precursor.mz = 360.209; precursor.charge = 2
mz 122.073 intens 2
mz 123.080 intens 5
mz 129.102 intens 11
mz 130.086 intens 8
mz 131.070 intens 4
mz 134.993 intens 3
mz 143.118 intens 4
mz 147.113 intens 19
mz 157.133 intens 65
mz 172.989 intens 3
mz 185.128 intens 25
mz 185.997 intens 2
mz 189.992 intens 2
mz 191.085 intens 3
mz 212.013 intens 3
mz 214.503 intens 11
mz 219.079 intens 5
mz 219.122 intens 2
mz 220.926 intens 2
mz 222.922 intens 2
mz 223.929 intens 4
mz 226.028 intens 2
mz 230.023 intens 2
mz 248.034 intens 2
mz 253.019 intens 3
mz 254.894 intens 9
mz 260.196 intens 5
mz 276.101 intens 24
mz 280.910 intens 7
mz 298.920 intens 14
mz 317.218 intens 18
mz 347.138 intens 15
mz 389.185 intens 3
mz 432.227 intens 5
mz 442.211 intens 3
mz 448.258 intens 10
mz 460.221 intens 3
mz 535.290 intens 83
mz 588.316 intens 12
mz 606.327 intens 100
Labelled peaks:
- 147.113: y(1) +K
- 260.196: y(2) +I
- 317.218: y(3) +G
- 448.258: y(4) +M
- 535.290: y(5) +S
- 606.327: y(6) +A
- 185.128: b(2) +LA
- 460.221: b(5) +SMG
- 129.102: y(1)-H2O
- 130.086: y(1)-NH3
- 588.316: y(6)-H2O
- 442.211: b(5)-H2O
- 157.133: a(2)
- 432.227: a(5)
- 191.085: SM-CO internal
- 219.079: SM internal
- 276.101: SMG internal
- 347.138: ASMG internal
- 389.185: SMGI internal
Best candidate: LASMGIK
Match confidence: high
Mods: none
Molecular formula: C31H58N8O9S
Theoretical neutral mass: 718.4047 Da
Share of listed intensity explained: 82%
Order not fixed by the main ion series: none

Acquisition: The biological material was derived from Synechocystis sp. PCC 6803. The study combined ribosome profiling and deep proteomics to identify nested genes in the cyanobacterium Synechocystis sp. PCC 6803. FLAG-tagged proteins, including nested-gene products and their host-gene products, with sfGFP-FLAG as control, were expressed from a rhamnose-inducible plasmid and subjected to anti-FLAG co-immunoprecipitation in triplicate. Sample conditions: strain: PCC 6803 wild type; material: cells; genotype: wild type carrying rhamnose-inducible FLAG-tagged protein plasmid; medium: CD medium, high-density cultivation; time: 24 h after rhamnose induction; extract: anti-FLAG co-immunoprecipitation eluate. Proteins were cut into peptides with trypsin. MS/MS acquired on Q Exactive HF. Fragments with a clear isotope pattern were recalculated as singly charged ions.